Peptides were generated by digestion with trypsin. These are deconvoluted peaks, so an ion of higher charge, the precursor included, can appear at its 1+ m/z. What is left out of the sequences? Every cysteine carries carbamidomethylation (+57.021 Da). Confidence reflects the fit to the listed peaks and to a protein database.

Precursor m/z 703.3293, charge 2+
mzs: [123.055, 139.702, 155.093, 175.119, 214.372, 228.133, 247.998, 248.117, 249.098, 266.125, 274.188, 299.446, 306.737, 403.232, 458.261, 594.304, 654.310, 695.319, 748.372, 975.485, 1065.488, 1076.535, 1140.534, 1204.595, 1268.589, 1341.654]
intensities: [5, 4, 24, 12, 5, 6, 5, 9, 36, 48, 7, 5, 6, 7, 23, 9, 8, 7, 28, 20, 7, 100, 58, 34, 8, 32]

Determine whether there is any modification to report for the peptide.
Yes, specifically oxidation on M7.

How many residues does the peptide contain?
It has 11 residues.

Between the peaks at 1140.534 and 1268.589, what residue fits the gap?
gap=128.055; residue=glutamine (Q); residue mass=128.059

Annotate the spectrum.
175.119	y1
248.117	b2-H2O
249.098	b2-NH3
266.125	b2
274.188	y2
403.232	y3
594.304	b5
975.485	y8-CH4SO
1076.535	y9-CH4SO
1140.534	y9
1204.595	y10-CH4SO
1268.589	y10

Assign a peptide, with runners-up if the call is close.
  HQTQVFM[Oxidation]DEVR (confident)

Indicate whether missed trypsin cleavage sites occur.
Zero missed sites.

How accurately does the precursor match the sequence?
The theoretical m/z is 703.3301, which gives an error of -1.1 ppm.

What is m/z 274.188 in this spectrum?
Ion: y2. m/z: 274.188. Corresponds to the last 2 residues (VR), charge 1+.